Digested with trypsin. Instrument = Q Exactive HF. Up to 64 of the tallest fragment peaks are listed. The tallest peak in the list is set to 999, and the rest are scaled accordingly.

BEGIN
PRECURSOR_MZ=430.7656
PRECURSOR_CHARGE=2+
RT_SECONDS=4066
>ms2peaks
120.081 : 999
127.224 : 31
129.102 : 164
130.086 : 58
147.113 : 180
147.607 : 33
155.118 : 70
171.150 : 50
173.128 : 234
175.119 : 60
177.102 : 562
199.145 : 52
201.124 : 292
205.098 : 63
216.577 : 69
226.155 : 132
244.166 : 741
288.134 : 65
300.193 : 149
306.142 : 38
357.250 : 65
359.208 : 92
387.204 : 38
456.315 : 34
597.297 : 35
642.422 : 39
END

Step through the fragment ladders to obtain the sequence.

At charge 2+, a precursor m/z of 430.7656 gives a neutral mass of 859.517 Da.

y series, reading in from the C-terminus, initial value water plus a proton (19.018):
y1 147.113: +128.095 = K
y2 244.166: +97.053 = P
y3 357.250: +113.084 = L/I
y4 456.315: +99.065 = V
Interval from the last y ion to the full peptide (MH+): 404.21 = a gap, not read here

In the b series, reading runs from the N-terminus and begins at a proton (1.007):
b2 205.098: +204.091 = a gap, perhaps F + G
b3 306.142: +101.044 = T

Between the cleavages of b 306.142 and y 456.315, by the precursor mass: 99.07 = V

From these steps alone: (204.091 Da)TVVLPK. Leu and Ile weigh the same, so both are written L.

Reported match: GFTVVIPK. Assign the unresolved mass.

Gap 204.091 -> GF (204.090)
Peptide mass: 859.517 Da (calculated).

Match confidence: 99%
Labelled peaks: 120.08: immonium F; 129.10: y1-18; 130.09: y1-17; 147.11: y1; 171.15: int. VV-28; 173.13: int. TV-28; 177.10: a2; 199.15: int. VV; 201.12: int. TV; 205.10: b2; 226.16: y2-18; 244.17: y2; 288.13: b3-18; 300.19: int. TVV; 306.14: b3; 357.25: y3; 387.20: b4-18; 456.32: y4